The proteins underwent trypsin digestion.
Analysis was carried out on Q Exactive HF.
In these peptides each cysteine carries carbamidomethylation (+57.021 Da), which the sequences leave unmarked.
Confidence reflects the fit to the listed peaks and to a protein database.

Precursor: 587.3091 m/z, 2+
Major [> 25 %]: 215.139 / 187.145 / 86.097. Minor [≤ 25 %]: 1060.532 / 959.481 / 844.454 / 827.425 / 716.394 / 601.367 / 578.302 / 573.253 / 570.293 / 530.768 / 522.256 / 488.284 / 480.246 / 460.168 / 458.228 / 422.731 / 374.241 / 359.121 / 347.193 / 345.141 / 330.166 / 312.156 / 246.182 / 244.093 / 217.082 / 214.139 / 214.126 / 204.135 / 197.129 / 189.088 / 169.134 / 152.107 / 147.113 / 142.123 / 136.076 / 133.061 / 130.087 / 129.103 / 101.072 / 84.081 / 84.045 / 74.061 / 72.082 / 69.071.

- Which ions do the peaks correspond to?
  147.113 -> y1 | 246.182 -> y2 | 374.241 -> y3 | 488.284 -> y4 | 601.367 -> y5 | 716.394 -> y6 | 844.454 -> y7 | 422.731 -> y7^2 | 959.481 -> y8 | 480.246 -> y8^2 | 1060.532 -> y9 | 530.768 -> y9^2 | 215.139 -> b2 | 330.166 -> b3 | 458.228 -> b4 | 573.253 -> b5 | 129.103 -> y1-H2O | 130.087 -> y1-NH3 | 827.425 -> y7-NH3 | 522.256 -> y9-NH3^2 | 197.129 -> b2-H2O | 312.156 -> b3-H2O | 187.145 -> a2 | 578.302 -> prec-H2O^2 | 189.088 -> int(TD-CO) | 217.082 -> int(TD) | 244.093 -> int(DQ) | 345.141 -> int(TDQ) | 359.121 -> int(DQD) | 460.168 -> int(TDQD) | 72.082 -> imm. V | 74.061 -> imm. T | 84.045 -> imm. Q-NH3 | 84.081 -> imm. K-NH3 | 86.097 -> imm. L/I | 101.072 -> imm. Q

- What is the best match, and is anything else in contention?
  ITDQDLNQVK (0.99)

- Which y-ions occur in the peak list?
  y1, y2, y3, y4, y5, y6, y7, y8 and y9.

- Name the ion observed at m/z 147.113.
  m/z: 147.113 | Ion: y1 | Description: the last residue (K), charge 1+

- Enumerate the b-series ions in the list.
  b2, b3, b4 and b5.

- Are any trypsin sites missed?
  None.